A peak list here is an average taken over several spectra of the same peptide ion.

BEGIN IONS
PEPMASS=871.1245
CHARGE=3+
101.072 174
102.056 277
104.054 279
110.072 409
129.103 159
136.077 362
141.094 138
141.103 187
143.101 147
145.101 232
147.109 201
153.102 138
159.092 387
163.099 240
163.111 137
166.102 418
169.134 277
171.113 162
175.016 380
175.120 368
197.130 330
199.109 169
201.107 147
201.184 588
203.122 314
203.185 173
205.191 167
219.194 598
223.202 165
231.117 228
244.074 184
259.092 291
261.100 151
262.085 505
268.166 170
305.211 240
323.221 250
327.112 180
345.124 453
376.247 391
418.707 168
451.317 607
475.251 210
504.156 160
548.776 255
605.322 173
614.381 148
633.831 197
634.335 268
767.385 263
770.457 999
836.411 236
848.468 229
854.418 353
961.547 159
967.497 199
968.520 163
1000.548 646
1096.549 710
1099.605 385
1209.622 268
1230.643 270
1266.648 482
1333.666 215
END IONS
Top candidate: (+304.21)-AFDESIEIGVM(+15.99)VETPAAATIAR, almost certain
Modified residues: an iTRAQ 8-plex tag on the N-terminus and oxidation on M11 | Chemical formula: C107[13C]7H187N28[15N]O38S | Theoretical neutral mass: 2610.3518 Da | Explained intensity: 33% | Cleavages seen: 11 of 21
Matched peaks: 102.06 (imm(E)) | 104.05 (imm(M)) | 175.12 (y1) | 305.21 (whole tag) | 376.25 (b1) | 767.39 (b4) | 770.46 (y8) | 836.41 (b5-18) | 854.42 (b5) | 967.50 (b6) | 1000.55 (y10) | 1096.55 (b7) | 1099.61 (y11) | 1209.62 (b8) | 1266.65 (b9)

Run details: The sample material stems from Escherichia coli. Acquired with HCD fragmentation.